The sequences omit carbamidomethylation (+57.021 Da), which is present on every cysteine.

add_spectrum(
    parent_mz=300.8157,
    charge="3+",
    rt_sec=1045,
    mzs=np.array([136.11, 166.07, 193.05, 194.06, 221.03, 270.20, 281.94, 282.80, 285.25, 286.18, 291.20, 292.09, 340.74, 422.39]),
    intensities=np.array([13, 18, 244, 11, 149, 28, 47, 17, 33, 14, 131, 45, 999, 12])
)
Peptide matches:
  GYAYDRR (firm, 98%)
Modifications: none
Molecular formula: C39H57N13O12
Theoretical neutral mass: 899.4250 Da
Precursor error: +0.3 ppm
Share of listed intensity explained: 82%
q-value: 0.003
Species: Mycobacterium tuberculosis
Neutral mass: 899.425 Da
Labelled peaks: 193.05 a2, 221.03 b2, 281.94 y6(3+), 340.74 y5(2+)

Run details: Taxon: Mycobacterium tuberculosis variant bovis BCG. The proteomes of membrane vesicles (extracellular vesicles) from Mycobacterium bovis BCG were compared between two culture conditions: static culture in Sauton's medium, used for vaccine production, and planktonic culture in Mueller-Hinton II broth. Two samples came from each condition. Sample conditions: strain: BCG; material: membrane vesicles; extract: SDS-PAGE in-gel tryptic digest. The digestion used trypsin. Tandem mass spectra were obtained on LTQ Orbitrap Velos Pro. MS2 resolution: low (0.5 m/z tolerance).